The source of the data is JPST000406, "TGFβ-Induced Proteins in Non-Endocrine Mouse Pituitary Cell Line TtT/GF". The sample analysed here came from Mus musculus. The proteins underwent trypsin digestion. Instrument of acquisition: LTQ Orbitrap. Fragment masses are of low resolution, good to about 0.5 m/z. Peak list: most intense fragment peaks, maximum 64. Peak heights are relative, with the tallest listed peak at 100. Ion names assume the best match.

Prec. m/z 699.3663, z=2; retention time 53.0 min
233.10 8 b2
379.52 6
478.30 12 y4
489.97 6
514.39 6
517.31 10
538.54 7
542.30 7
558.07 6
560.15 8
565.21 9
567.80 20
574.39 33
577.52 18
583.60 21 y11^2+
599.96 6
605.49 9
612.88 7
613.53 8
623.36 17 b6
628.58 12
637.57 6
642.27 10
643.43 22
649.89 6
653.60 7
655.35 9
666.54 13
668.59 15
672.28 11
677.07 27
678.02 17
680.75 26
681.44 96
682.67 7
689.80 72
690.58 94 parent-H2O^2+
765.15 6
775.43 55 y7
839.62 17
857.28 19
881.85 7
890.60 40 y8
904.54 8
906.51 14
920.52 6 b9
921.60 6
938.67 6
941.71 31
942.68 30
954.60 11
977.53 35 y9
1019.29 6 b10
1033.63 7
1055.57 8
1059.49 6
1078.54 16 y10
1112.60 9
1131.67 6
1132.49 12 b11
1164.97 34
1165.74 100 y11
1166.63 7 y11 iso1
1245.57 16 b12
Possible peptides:
1) TMSTSDPAEVLIK(+6.02), probability 0.99
Mods: a heavy SILAC label on K13
Chemical formula: C53[13C]6H102N14O22S
Theoretical neutral mass: 1396.7215 Da
Precursor mass error: -2.5 ppm
Backbone bonds with an ion: 9 of 12
Source protein: Protein LYRIC (Mtdh, Q80WJ7)
Neutral mass: 1396.718 Da